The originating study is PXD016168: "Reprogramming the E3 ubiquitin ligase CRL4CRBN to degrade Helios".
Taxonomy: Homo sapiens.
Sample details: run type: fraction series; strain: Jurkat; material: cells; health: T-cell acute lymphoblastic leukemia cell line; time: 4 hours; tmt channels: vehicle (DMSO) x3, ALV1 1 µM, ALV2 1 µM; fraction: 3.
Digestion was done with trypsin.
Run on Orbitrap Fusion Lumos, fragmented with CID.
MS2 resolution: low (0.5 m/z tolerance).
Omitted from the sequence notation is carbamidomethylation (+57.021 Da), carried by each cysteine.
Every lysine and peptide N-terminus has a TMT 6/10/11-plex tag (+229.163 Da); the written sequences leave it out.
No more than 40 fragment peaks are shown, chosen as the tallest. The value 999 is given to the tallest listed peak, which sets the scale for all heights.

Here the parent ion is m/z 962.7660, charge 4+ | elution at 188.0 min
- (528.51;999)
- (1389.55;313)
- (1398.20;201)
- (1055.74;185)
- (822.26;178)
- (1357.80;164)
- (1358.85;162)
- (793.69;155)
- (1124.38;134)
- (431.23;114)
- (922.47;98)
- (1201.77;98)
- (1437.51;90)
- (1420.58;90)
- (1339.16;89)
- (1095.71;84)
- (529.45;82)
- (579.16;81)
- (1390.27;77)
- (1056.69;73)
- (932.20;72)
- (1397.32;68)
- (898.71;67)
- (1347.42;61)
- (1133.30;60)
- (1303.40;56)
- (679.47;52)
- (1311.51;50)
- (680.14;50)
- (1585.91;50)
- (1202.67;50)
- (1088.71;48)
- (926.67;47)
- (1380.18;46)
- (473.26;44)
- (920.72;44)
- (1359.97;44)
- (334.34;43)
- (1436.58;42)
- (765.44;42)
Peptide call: IMTTLSVLLGVDLGSM(ox)DEEEEIATPPPPPPPK
Confidence in the match: 90%
PTMs: oxidation on M16 | Calculated monoisotopic mass: 3847.0292 Da | Explained intensity: 60% | Backbone bonds with an ion: 12 of 31 | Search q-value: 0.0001 | Protein: Stress-induced-phosphoprotein 1 (STIP1, P31948) | Protein positions: 175-206 | Protein's organism: Homo sapiens | Neutral mass: 3847.035 Da | Order not fixed by the main ion series: I1-V7, G10-V11, D12-L13, S15-I22, P31-K32
Fragment assignments: y2 473.26; y4++ 334.34; y6++ 431.23; y8 1055.74; y8++ 528.51; y9++ 579.16; y25++ 1437.51; b8 1088.71; b9 1201.77; b11 1357.80; b11++ 679.47; b13 1585.91; b13++ 793.69; b14++ 822.26; b22++ 1311.51; b24++ 1397.32; y8 13C 1056.69; b9 13C 1202.67; b11 13C 1358.85